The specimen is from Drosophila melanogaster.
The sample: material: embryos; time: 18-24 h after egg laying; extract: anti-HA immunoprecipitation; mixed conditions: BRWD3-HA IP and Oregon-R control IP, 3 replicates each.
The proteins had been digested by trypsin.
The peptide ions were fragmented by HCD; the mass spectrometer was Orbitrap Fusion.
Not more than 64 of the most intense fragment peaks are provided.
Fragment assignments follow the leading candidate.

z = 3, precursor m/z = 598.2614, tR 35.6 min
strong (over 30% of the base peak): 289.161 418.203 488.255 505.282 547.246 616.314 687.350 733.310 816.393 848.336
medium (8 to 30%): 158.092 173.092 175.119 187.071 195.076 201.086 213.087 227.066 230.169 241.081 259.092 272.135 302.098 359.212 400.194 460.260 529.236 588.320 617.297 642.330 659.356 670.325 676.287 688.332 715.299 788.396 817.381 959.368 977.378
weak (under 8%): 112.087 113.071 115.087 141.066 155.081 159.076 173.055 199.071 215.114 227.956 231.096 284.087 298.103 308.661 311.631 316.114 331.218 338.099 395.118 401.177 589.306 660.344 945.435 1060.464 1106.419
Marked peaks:
y1 175.119
y3 289.161
y4 418.203
y5 547.246
y6 676.287
y7 733.310
y8 848.336
y9 977.378
y10 1106.419
b1 359.212
b2 488.255
b3 616.314
b4 687.350
b5 816.393
b6 945.435
b7 1060.464
y1-NH3 158.092
y2-NH3 215.114
y3-NH3 272.135
y4-H2O 400.194
y4-NH3 401.177
y5-H2O 529.236
y7-H2O 715.299
y9-H2O 959.368
b4-NH3 670.325
a1 331.218
a2 460.260
a3 588.320
a4 659.356
a5 788.396
int GE-CO 159.076
int DG 173.055
int AE-CO 173.092
int GE 187.071
int AE 201.086
int EQ[Deamidated]-CO 231.096
int EQ[Deamidated]-H2O 241.081
int EQ[Deamidated] 259.092
int GEE-H2O 298.103
int Q[Deamidated]DG 302.098
int GEE 316.114
imm(R-NH3) 112.087
whole tag 230.169
Sequence: [TMT6plex]-EEQAEQ[Deamidated]DGEEEGGR
Match confidence: confident, 99%
Also possible: none
PTMs: a TMT 6/10/11-plex tag on the N-terminus and deamidation on Q6 | Precursor error: +1.4 ppm | Explained intensity: 82% | Measured neutral mass: 1791.762 Da